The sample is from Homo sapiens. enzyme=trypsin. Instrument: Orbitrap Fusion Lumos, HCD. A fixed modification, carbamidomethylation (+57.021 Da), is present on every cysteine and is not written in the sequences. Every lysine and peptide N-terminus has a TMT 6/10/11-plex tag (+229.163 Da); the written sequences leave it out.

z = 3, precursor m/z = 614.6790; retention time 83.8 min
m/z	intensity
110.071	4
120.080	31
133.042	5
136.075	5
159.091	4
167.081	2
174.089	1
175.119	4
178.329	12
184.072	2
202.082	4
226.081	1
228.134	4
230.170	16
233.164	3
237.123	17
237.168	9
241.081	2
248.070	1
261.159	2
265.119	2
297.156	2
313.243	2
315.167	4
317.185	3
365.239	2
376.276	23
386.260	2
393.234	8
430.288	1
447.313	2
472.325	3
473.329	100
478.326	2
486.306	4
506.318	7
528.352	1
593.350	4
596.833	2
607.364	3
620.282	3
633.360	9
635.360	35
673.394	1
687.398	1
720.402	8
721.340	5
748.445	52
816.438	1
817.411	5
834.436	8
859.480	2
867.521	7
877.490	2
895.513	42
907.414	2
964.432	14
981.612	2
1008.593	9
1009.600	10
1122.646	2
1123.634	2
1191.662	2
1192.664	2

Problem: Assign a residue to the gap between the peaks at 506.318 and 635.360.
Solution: The two peaks differ by 129.042; this matches glutamate (E), residue mass 129.043.

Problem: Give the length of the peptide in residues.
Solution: It contains 11 residues.

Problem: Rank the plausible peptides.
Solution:
1. YIELFLNSCPK, confident

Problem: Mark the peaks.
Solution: y1 at 376.276, y2 at 473.329, y2^2+ at 237.168, y3 at 633.360, y3^2+ at 317.185, y5 at 834.436, b1 at 393.234, b2 at 506.318, b3 at 635.360, b4 at 748.445, b5 at 895.513, b6 at 1008.593, b7 at 1122.646, y5-17 at 817.411, b8-18 at 1191.662, a1 at 365.239, a2 at 478.326, a3 at 607.364, a5 at 867.521, NS-28 internal at 174.089, NS-18 internal at 184.072, NS internal at 202.082, LN internal at 228.134, LF-28 internal at 233.164, SC internal at 248.070, LF internal at 261.159, LNS-18 internal at 297.156, LNS internal at 315.167, immonium F at 120.080, immonium C(cam) at 133.042, immonium Y at 136.075, cleaved tag at 230.170, b6 M+1 at 1009.600, b8-18 M+1 at 1192.664

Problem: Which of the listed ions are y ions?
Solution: y1, y2, y3 and y5.

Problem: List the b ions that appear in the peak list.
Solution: b1, b2, b3, b4, b5, b6 and b7.